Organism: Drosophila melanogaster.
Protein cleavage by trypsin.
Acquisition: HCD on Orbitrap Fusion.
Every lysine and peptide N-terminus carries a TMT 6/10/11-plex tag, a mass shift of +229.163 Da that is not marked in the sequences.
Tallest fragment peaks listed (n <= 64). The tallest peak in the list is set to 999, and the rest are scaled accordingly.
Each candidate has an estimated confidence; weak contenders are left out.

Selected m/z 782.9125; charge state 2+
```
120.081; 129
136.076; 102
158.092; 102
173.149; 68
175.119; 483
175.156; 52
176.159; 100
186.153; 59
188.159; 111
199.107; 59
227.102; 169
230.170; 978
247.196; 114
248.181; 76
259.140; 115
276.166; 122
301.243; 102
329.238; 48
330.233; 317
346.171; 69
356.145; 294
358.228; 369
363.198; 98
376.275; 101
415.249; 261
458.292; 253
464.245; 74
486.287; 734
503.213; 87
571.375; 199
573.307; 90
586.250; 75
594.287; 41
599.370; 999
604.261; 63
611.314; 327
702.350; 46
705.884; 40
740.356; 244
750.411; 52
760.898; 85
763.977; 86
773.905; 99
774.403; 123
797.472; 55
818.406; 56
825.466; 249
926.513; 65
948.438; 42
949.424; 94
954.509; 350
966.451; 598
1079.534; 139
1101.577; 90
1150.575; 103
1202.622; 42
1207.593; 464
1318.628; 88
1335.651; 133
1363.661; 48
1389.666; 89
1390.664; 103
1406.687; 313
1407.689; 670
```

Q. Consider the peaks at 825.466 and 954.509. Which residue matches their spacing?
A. The gap equals 129.043 and corresponds to glutamate (E), which has a residue mass of 129.043.

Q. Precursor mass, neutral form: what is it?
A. Applying (m/z − 1.00728) × 2 yields 1563.810 Da.

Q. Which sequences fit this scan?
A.
#1 QGALPEEFTSTR: near certain

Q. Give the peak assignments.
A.
599.370 b4
230.170 cleaved tag
486.287 b3
966.451 y8
175.119 y1
1207.593 y11
358.228 b1
954.509 b7
611.314 y5
330.233 a1
356.145 int. PEE
415.249 b2
458.292 a3
825.466 b6
740.356 y6
571.375 a4
227.102 int. PE
1079.534 y9
120.081 imm. F
774.403 prec-NH3++
276.166 y2
259.140 y2-NH3
1150.575 y10
158.092 y1-NH3
773.905 prec-H2O++
363.198 y3
949.424 y8-NH3
1101.577 b8
503.213 int. PEEF
464.245 y4
346.171 y3-NH3
926.513 a7
604.261 int. PEEFT
199.107 int. PE-CO
797.472 a6
948.438 y8-H2O
1202.622 b9
594.287 y5-NH3